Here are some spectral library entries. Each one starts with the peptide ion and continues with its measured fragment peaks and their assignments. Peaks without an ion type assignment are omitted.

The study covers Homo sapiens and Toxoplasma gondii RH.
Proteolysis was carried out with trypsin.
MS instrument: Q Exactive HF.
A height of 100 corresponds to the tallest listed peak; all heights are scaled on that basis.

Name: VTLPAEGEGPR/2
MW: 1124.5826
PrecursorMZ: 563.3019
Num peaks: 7
406.699 11 y8++
515.256 9 y5
644.301 14 y6
715.335 21 y7
812.391 100 y8
908.451 5 y9-NH3
925.473 15 y9
P(correct): 0.99

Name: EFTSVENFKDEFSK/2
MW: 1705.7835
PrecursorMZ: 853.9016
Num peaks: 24
249.124 14 a2
259.109 4 b2-H2O
277.119 6 b2
360.156 7 b3-H2O
381.215 6 y3
447.187 8 b4-H2O
510.256 9 y4
520.242 3 int FKDE
607.274 4 y5-H2O
625.283 17 y5
665.320 8 y11++
715.842 12 y12++
735.356 5 y6-H2O
753.376 25 y6
789.375 5 y13++
844.890 5 prec-H2O++
900.448 25 y7
997.465 17 y8-NH3
1014.487 48 y8
1125.516 35 y9-H2O
1143.535 100 y9
1242.606 42 y10
1329.635 49 y11
1430.674 47 y12
P(correct): 0.99

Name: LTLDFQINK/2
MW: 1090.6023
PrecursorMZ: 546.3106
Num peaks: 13
120.081 13 imm(F)
187.145 19 a2
215.139 13 b2
261.156 19 y2
374.241 19 y3
391.162 22 int DFQ
485.273 12 y4-NH3
502.298 10 y4
504.248 32 int LDFQ
649.365 62 y5
764.396 100 y6
877.478 95 y7
978.523 75 y8
P(correct): 0.99